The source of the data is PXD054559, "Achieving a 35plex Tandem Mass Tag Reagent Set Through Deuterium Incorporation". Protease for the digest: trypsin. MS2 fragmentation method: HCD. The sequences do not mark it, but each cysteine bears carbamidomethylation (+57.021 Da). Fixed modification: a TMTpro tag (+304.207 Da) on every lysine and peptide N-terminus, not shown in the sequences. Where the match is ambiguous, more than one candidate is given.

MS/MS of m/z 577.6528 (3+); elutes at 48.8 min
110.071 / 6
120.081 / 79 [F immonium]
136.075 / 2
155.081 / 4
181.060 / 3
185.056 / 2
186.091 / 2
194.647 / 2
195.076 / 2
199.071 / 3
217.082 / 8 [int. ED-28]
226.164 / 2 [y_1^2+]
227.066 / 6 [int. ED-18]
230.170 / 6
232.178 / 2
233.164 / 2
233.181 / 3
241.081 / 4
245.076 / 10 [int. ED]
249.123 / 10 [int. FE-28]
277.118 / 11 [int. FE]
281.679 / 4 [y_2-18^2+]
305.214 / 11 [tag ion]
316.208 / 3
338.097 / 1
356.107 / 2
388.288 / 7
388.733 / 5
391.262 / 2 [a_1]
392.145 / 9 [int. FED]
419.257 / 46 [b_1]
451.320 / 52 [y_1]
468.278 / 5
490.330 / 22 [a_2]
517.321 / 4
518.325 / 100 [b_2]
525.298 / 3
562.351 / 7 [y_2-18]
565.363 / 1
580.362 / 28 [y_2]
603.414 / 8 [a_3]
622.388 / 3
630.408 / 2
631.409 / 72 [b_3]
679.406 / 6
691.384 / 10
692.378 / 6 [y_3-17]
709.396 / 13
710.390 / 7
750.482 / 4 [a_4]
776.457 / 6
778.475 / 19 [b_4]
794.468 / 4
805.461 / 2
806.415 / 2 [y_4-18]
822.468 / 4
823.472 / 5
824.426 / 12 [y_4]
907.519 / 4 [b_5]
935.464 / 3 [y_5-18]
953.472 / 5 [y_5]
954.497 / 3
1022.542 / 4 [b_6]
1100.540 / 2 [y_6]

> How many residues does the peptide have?
It contains 9 residues.

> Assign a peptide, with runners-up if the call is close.
NVIFEDEEK [high, 99%]

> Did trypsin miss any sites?
It has none.

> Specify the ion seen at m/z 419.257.
The m/z 419.257 peak is b_1, meaning the first residue (N), charge 1+.